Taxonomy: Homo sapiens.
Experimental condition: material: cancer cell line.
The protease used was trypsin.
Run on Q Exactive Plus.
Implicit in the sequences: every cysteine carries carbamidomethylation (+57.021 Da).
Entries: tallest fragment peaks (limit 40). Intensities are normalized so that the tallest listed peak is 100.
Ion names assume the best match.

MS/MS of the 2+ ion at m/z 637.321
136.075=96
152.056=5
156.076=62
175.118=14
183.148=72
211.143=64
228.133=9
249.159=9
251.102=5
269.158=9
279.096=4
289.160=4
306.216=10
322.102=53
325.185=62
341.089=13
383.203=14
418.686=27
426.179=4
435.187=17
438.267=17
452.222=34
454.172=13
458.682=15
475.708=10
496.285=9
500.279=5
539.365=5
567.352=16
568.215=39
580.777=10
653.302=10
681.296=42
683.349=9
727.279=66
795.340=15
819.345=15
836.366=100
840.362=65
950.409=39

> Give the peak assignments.
156.076 = y1, 269.158 = y2, 383.203 = y3, 496.285 = y4, 836.366 = y6, 418.686 = y6^2, 950.409 = y7, 475.708 = y7^2, 580.777 = y9^2, 211.143 = b2, 438.267 = b4, 819.345 = y6-NH3, 306.216 = b3-H2O, 183.148 = a2, 228.133 = int LN, 325.185 = int PLN, 341.089 = int PY(+79.97), 454.172 = int PY(+79.97)L, 568.215 = int LNPY(+79.97), 681.296 = int PY(+79.97)LNL, 136.075 = imm. Y

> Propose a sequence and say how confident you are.
IPLNPY(+79.97)LNLH
Confidence: near certain, 99%

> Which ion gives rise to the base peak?
m/z 836.366 corresponds to y6, i.e. the last 6 residues (PYLNLH), charge 1+.

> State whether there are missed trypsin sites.
No missed sites.